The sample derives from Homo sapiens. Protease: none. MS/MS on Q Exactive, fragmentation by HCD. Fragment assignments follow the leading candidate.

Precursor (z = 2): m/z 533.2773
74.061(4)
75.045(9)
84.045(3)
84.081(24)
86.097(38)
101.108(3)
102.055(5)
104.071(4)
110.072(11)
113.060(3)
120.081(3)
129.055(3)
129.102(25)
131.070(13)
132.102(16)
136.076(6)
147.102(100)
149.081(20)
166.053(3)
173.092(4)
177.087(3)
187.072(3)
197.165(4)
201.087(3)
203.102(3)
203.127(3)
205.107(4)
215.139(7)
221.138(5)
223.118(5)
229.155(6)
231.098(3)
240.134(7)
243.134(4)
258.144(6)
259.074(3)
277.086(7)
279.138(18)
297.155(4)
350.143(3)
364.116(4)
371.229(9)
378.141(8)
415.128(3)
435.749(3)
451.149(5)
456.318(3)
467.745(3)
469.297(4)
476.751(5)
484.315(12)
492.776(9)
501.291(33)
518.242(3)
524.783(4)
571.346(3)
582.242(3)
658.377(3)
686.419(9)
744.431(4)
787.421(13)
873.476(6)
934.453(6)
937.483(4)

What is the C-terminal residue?
L/I (leucine or isoleucine).

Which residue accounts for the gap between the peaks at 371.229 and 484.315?
The separation is 113.086, consistent with leucine or isoleucine (L/I) at residue mass 113.084.

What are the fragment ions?
84.045 -> E-H2O immonium | 84.081 -> K-NH3 immonium | 86.097 -> L/I immonium | 101.108 -> a1 | 102.055 -> E immonium | 132.102 -> y1 | 215.139 -> y2-CH4SO | 240.134 -> b2-H2O | 258.144 -> b2 | 279.138 -> y2 | 364.116 -> SEM(ox) internal | 371.229 -> b3 | 451.149 -> SSEM(ox) internal | 456.318 -> a4 | 484.315 -> b4 | 571.346 -> b5 | 582.242 -> y5 | 658.377 -> b6 | 787.421 -> b7 | 934.453 -> b8

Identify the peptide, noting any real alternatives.
* KEIISSEM(ox)L | very high, 99%

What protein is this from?
Aftiphilin (AFTPH, Q6ULP2), residues 113 to 121.

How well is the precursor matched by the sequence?
Expected m/z 533.2785; deviation -2.2 ppm.